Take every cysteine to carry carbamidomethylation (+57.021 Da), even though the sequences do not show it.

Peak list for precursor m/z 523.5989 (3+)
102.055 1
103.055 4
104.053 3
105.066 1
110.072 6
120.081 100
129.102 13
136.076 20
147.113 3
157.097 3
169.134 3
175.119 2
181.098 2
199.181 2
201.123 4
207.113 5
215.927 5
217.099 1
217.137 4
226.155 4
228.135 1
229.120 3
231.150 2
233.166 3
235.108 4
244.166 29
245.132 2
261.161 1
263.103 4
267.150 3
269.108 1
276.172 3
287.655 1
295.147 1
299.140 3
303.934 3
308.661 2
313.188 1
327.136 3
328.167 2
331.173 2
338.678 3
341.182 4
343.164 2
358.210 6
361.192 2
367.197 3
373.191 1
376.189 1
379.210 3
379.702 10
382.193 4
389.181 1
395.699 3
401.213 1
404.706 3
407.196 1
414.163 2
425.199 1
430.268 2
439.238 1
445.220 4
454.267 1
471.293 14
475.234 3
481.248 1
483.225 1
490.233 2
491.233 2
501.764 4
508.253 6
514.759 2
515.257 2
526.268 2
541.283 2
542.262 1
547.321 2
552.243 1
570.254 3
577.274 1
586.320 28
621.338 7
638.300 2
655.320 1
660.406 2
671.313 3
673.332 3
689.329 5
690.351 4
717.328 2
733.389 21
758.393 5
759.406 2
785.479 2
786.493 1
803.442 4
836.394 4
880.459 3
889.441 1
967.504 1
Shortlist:
* FKYYSFFDLNPK: 0.99
Mass error: +2.4 ppm
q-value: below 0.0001
Source protein: Fermitin family homolog 2 (Fermt2, Q8CIB5)
Taxon: Mus musculus
Order not fixed by the main ion series: F1-K2
Marked peaks:
m/z 120.081: F immonium
m/z 129.102: y1-H2O
m/z 136.076: Y immonium
m/z 147.113: y1
m/z 201.123: int DL-CO
m/z 207.113: int SF-CO
m/z 217.099: int SF-H2O
m/z 226.155: y2-H2O
m/z 228.135: int LN
m/z 229.120: int DL
m/z 235.108: int SF
m/z 244.166: y2
m/z 263.103: int FD
m/z 267.150: int FF-CO
m/z 276.172: b2
m/z 295.147: int FF
m/z 299.140: int YY-CO
m/z 327.136: int YY
m/z 341.182: y3-NH3
m/z 343.164: int DLN
m/z 358.210: y3
m/z 367.197: y6(2+)
m/z 376.189: int FDL
m/z 414.163: int YYS
m/z 439.238: b3
m/z 454.267: y4-NH3
m/z 471.293: y4
m/z 483.225: b7-H2O(2+)
m/z 490.233: int FDLN
m/z 542.262: int KYYS
m/z 586.320: y5
m/z 638.300: y10-H2O(2+)
m/z 671.313: b5-H2O
m/z 689.329: b5
m/z 733.389: y6
m/z 836.394: b6
m/z 880.459: y7
m/z 967.504: y8

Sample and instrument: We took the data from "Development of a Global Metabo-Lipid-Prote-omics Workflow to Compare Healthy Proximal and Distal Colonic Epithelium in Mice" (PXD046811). This one is from Mus musculus. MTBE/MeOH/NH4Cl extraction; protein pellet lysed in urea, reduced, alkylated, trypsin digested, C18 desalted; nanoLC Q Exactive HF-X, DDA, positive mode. Sample details: genotype: wild type; health: healthy. The protease used was trypsin. The measurements used Q Exactive HF-X as the mass spectrometer and HCD for fragmentation.